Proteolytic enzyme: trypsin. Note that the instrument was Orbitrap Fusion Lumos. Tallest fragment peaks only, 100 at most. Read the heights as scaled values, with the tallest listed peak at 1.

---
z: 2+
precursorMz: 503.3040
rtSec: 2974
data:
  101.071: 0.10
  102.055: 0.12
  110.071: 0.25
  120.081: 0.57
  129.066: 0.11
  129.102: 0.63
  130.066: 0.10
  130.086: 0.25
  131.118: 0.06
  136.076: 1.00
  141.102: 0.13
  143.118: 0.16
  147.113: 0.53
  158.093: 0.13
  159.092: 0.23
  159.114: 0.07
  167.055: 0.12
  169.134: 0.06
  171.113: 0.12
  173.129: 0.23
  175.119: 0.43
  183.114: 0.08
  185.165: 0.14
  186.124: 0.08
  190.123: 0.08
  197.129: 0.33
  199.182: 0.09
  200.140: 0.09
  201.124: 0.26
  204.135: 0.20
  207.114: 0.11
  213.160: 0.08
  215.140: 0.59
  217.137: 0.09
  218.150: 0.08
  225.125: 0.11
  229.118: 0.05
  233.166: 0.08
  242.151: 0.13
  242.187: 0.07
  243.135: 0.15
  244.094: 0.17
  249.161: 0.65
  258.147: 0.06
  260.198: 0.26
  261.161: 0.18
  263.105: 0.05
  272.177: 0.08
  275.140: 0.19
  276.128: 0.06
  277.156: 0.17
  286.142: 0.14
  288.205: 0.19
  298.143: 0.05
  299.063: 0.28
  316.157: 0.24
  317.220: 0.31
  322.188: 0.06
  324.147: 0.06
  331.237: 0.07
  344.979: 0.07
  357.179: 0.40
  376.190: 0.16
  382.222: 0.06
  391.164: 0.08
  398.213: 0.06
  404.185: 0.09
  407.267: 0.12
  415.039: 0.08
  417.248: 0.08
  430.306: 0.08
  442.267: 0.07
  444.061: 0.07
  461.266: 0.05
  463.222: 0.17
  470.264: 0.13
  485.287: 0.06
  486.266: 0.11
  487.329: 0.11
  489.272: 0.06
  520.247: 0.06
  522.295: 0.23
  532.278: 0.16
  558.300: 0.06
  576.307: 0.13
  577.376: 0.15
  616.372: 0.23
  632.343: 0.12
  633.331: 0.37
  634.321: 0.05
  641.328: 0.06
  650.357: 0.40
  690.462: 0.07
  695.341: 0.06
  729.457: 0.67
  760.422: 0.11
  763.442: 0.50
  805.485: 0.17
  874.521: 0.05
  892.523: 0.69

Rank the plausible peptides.
ISN[+0.9840]IFIIGK
ID confidence: secure, 98%

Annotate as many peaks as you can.
y1 at 147.113, y2 at 204.135, y3 at 317.220, y4 at 430.306, y5 at 577.376, y6 at 690.462, y7 at 805.485, y8 at 892.523, b2 at 201.124, b3 at 316.157, b5 at 576.307, y1-H2O at 129.102, y1-NH3 at 130.086, y2-H2O at 186.124, y8-H2O at 874.521, b2-H2O at 183.114, b3-H2O at 298.143, b5-H2O at 558.300, a2 at 173.129, int N[+0.9840]IF at 376.190, int SN[+0.9840]IF at 463.222, int IFII at 487.329, int N[+0.9840]IFI at 489.272, immonium F at 120.081

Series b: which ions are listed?
b2, b3 and b5.